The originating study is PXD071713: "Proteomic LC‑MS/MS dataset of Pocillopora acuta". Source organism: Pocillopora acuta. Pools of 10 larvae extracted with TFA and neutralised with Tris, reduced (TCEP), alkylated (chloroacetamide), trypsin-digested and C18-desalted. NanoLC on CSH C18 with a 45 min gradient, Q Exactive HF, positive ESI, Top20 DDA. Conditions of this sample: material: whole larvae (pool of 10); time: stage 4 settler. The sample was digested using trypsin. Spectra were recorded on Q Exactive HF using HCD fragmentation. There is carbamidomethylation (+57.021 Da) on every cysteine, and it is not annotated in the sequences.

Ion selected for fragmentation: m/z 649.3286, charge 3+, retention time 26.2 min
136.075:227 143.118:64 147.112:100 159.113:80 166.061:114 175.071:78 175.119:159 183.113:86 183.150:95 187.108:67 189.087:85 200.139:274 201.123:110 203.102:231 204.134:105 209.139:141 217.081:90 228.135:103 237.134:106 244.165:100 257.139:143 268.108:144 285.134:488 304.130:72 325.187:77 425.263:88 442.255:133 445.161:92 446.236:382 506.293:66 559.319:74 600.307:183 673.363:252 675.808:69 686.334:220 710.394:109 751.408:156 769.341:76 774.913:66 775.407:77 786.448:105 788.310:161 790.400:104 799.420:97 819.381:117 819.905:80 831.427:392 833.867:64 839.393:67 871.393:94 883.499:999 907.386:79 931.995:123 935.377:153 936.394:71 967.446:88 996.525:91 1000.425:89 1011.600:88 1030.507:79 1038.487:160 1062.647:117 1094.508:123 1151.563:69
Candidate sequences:
#1 FHCTNAGFKPLNIPSSR - firm
Formula: C86H132N26O24S
Precursor error: +0.6 ppm
Explained intensity: 53%
Order not fixed by the main ion series: T4-G7, P14-S16
Labelled peaks: 175.071: internal SS; 175.119: y1; 200.139: internal LN-CO; 228.135: internal LN; 257.139: a2; 285.134: b2; 325.187: internal PLN; 442.255: y8++; 445.161: b3; 446.236: y4; 506.293: y9++; 559.319: y5; 600.307: y16+++; 673.363: y6; 751.408: y14++; 786.448: y7; 788.310: b7; 790.400: b14-H2O++; 831.427: y15++; 883.499: y8; 907.386: a8; 935.377: b8; 1011.600: y9